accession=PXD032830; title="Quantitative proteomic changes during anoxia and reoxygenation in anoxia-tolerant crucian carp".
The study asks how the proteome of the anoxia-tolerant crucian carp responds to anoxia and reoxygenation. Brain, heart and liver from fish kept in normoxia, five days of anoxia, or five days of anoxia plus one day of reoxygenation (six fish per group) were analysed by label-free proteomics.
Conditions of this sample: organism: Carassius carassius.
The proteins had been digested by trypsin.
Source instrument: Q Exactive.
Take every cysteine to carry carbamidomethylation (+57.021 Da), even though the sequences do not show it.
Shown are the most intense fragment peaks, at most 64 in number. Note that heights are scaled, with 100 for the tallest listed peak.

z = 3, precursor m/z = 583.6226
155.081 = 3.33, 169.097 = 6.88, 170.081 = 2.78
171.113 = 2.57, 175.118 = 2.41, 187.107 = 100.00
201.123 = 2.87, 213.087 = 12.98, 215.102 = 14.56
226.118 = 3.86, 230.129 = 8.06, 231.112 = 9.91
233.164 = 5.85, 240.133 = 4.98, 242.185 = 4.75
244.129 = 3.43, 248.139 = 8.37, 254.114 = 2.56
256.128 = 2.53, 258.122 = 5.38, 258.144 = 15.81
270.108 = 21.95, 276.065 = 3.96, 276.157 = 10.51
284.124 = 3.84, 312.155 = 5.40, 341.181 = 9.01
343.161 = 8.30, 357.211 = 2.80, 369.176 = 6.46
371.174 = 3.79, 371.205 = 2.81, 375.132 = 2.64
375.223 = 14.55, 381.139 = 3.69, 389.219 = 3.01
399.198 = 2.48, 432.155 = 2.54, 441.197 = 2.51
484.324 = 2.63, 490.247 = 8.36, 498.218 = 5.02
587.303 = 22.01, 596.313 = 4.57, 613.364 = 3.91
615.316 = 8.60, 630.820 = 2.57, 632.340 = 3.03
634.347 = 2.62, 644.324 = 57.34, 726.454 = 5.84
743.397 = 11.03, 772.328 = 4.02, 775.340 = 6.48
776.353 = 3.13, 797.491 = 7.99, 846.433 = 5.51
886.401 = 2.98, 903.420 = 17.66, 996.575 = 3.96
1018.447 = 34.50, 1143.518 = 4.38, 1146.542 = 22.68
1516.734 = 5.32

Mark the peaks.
{"276.16": "y_2 +EK", "375.22": "y_3 +V", "490.25": "y_4 +D", "587.30": "y_5 +P", "644.32": "y_6 +G", "743.40": "y_7 +V", "903.42": "y_8 +C", "1018.45": "y_9 +D", "1146.54": "y_10 +K", "215.10": "b_2 +DV", "343.16": "b_3 +Q", "846.43": "b_7", "258.14": "y_2-H2O", "357.21": "y_3-H2O", "886.40": "y_8-NH3", "1516.73": "y_13-H2O", "187.11": "a_2", "155.08": "internal-GP", "213.09": "internal-PD", "242.19": "internal-LK", "244.13": "internal-KD", "270.11": "internal-GPD", "276.07": "internal-DC", "312.16": "internal-PDV", "369.18": "internal-VGPD", "375.13": "internal-DCV", "389.22": "internal-QFL", "432.16": "internal-DCVG", "441.20": "internal-PDVE"}

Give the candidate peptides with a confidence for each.
DVQFLKDCVGPDVEK (very strong, 99%)

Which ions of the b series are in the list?
b2, b3 and b7.

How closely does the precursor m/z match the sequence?
The calculated m/z comes out at 583.6223, for an error of +0.5 ppm.

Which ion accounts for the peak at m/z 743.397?
The peak at m/z 743.397 is y_7: the last 7 residues (VGPDVEK), charge 1+.